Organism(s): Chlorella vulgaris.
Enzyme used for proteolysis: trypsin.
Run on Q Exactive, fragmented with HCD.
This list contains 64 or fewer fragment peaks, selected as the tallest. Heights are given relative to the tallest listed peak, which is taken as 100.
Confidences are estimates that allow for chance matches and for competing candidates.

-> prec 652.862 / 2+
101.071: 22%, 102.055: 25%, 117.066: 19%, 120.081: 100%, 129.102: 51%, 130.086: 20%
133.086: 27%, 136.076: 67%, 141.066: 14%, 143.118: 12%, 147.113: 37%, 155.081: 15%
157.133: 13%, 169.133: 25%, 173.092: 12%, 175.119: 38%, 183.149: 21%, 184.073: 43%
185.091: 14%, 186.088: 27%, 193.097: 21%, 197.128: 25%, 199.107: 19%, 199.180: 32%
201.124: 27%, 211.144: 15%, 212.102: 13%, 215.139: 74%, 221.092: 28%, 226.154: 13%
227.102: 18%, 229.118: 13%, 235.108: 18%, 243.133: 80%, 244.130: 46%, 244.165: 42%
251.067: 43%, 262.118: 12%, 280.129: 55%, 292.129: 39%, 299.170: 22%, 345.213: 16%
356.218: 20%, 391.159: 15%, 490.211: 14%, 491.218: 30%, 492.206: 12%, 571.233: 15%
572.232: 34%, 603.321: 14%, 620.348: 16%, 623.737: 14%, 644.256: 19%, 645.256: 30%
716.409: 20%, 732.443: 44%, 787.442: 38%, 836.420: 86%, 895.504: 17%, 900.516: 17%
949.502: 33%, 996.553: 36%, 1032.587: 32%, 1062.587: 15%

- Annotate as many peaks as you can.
  a1 102.06; imm F 120.08; y1-H2O 129.10; y1-NH3 130.09; y1 147.11; a2 215.14; y2-H2O 226.15; b2 243.13; y2 244.17; y3 345.21; b3 356.22; y6-NH3 603.32; y6 620.35; y8 836.42; y9 949.50; y10 1062.59

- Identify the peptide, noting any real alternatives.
  ELLISEFGATPK (confidence 90%)

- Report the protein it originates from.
  Ferredoxin--nitrite reductase, chloroplastic (D9Q98_009256, A0A9D4TP38), residues 581 to 592.